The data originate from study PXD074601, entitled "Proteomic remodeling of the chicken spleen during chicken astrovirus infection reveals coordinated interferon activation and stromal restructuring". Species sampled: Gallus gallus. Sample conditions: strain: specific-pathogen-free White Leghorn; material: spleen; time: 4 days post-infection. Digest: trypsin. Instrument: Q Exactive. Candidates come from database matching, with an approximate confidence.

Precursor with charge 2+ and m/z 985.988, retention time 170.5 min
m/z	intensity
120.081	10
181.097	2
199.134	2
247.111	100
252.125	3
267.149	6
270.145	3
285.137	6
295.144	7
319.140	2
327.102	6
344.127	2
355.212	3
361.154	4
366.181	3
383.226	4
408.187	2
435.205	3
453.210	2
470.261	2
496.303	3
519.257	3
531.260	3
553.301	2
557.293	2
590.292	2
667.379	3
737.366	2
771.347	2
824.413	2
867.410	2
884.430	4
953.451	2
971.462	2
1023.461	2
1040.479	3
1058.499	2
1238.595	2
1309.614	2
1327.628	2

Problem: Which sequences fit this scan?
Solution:
1) FFASFGNLSSPTAILGNPM - 99%

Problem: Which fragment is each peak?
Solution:
120.08: F immonium
247.11: y2
267.15: a2
270.15: internal PTA
295.14: b2
319.14: internal FGN
344.13: y3-NH3
361.15: y3
366.18: b3
383.23: internal PTAI
435.21: b4-H2O
453.21: b4
531.26: y5
771.35: b7
867.41: b8-NH3
884.43: b8
953.45: b9-H2O
971.46: b9
1040.48: b10-H2O
1058.50: b10
1238.60: b12-H2O
1309.61: b13-H2O
1327.63: b13

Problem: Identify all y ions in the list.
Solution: y2, y3 and y5.

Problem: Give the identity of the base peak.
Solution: The peak at m/z 247.111 is assigned to y2, which represents the last 2 residues (PM), charge 1+.

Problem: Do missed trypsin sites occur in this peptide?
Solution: Count: 0.